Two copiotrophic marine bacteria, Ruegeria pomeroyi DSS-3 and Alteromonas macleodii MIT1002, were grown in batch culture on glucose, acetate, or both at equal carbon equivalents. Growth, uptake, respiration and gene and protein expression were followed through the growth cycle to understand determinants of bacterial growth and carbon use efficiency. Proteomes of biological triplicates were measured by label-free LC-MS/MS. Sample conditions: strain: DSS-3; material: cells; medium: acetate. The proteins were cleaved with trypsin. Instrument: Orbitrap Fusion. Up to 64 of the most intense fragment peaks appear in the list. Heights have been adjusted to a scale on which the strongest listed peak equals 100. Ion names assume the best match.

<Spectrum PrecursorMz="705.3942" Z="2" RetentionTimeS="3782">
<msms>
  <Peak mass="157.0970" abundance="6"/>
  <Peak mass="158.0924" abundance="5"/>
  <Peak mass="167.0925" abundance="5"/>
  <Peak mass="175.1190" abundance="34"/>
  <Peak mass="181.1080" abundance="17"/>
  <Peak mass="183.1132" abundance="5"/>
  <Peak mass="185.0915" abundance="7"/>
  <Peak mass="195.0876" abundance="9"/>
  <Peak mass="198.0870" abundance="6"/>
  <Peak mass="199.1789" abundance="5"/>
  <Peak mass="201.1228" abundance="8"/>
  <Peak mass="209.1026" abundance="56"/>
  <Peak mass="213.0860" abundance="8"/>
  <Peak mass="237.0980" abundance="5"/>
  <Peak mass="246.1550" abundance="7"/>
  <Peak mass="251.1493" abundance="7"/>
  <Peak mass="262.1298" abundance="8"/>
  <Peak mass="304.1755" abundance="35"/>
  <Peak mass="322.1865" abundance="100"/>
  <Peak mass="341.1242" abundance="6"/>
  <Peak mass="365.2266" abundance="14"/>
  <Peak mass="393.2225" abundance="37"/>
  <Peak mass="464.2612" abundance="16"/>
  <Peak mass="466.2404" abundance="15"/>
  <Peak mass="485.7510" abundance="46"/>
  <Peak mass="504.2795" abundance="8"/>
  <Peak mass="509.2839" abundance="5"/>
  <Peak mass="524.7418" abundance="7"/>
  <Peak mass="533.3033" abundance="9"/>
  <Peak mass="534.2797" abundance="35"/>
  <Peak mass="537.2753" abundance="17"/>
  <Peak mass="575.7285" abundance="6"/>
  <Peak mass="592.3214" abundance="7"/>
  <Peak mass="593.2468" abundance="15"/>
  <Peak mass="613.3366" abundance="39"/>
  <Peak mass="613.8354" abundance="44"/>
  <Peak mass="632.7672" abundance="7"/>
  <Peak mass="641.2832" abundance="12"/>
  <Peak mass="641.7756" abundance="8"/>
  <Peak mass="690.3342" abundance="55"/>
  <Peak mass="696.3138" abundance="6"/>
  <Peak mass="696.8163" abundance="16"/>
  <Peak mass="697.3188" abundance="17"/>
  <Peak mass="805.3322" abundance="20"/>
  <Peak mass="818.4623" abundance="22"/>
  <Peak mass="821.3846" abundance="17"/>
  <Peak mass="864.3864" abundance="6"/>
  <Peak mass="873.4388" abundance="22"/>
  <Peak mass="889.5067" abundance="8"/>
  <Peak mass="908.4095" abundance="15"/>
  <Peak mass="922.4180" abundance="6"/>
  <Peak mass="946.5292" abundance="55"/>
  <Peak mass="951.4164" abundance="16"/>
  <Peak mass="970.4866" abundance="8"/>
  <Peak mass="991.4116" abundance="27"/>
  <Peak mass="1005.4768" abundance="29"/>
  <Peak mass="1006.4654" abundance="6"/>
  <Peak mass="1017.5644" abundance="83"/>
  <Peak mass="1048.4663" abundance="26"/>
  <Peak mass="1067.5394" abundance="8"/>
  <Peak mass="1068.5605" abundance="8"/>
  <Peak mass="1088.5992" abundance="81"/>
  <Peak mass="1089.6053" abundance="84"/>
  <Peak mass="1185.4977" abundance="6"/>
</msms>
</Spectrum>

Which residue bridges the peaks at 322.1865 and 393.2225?
The gap is 71.0360, which matches alanine (A), residue mass 71.0371.

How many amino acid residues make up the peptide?
15 amino acid residues.

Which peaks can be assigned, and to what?
158.0924,y1-NH3
175.1190,y1
181.1080,int(HA-CO)
183.1132,int(LS-H2O)
201.1228,int(LS)
209.1026,int(HA)
251.1493,int(LH)
304.1755,b3-H2O
322.1865,b3
365.2266,a4
393.2225,b4
464.2612,b5
509.2839,y11++
533.3033,y5
592.3214,b7
613.3366,y13++
613.8354,y13++ iso1
818.4623,y8
889.5067,y9
946.5292,y10
1017.5644,y11
1088.5992,y12
1089.6053,y12 iso1

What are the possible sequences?
  ALHAAGASVVLSGTR 0.99

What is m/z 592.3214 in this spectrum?
The ion at m/z 592.3214 is b7, corresponding to the first 7 residues (ALHAAGA), charge 1+.

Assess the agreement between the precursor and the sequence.
The computed m/z is 705.3966; the error is therefore -3.4 ppm.